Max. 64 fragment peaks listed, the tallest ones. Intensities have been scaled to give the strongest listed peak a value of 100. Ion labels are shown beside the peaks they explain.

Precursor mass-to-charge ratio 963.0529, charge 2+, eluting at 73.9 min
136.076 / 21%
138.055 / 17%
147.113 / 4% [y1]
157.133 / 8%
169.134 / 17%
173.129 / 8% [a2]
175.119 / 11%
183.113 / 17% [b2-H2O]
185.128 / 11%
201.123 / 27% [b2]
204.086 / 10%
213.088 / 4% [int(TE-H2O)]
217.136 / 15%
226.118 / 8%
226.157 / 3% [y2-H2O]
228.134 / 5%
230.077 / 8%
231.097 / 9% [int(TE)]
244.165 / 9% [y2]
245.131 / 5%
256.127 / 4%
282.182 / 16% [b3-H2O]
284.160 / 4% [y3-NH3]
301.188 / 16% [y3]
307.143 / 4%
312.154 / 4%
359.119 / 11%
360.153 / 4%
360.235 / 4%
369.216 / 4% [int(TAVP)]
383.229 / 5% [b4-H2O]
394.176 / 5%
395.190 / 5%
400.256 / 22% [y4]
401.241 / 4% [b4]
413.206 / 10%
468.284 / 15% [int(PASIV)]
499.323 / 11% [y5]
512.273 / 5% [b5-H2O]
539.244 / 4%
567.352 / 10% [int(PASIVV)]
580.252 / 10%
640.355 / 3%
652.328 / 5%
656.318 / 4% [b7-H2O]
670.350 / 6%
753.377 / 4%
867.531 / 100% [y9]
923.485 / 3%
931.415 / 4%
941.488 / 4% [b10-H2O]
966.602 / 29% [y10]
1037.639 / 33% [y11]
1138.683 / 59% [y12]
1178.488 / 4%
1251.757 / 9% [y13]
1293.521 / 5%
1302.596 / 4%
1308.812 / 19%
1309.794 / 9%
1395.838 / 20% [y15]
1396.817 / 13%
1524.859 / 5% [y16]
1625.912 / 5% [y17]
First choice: VTVTESGLTAVPASIVVGPK [99%]
Molecular formula: C86H149N21O28 | Calculated monoisotopic mass: 1924.0881 Da | Cleavages seen: 14 of 19 | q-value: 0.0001 | Stretches of unproven order: V1-T2, S6-G7, P12-I15

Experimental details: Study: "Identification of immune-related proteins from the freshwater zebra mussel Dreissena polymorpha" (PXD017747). The analysed material came from Dreissena polymorpha. Digested with trypsin. The mass spectrometer was Q Exactive HF.